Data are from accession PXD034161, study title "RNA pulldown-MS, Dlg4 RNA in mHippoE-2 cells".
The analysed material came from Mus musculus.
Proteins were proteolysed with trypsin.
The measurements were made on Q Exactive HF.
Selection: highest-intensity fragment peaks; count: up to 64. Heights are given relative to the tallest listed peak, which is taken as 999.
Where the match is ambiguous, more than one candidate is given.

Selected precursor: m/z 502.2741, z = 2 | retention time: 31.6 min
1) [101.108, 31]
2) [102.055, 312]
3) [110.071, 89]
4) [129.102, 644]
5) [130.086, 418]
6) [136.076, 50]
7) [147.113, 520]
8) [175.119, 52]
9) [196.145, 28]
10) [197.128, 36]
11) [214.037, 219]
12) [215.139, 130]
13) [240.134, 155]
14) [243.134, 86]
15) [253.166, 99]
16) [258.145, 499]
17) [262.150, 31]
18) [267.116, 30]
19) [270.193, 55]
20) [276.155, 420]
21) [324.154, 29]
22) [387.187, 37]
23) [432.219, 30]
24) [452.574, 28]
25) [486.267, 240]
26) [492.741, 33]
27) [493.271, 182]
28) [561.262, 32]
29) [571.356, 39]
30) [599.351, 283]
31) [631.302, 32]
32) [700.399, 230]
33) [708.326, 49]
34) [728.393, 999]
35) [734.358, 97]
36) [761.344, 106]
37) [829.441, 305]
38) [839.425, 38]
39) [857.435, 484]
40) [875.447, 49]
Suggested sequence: LRSELEEK [0.95]
Chemical formula: C42H74N12O16; Calculated mass: 1002.5346 Da; Precursor error: -0.9 ppm; Intensity explained: 85%; Backbone bonds with an ion: 5 of 7; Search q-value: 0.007; Species: Mus musculus; Order not fixed by the main ion series: L1-R2, S3-E4
Fragment matches: Imm-K (101.108); Imm-E (102.055); y1-18 (129.102); y1-17 (130.086); y1 (147.113); int EL-28 (215.139); int EL (243.134); b2-17 (253.166); y2-18 (258.145); b2 (270.193); y2 (276.155); y3-18 (387.187); b4 (486.267); p-18^2 (493.271); a5 (571.356); b5 (599.351); a6 (700.399); b6 (728.393); y6 (734.358); a7 (829.441); b7-18 (839.425); b7 (857.435)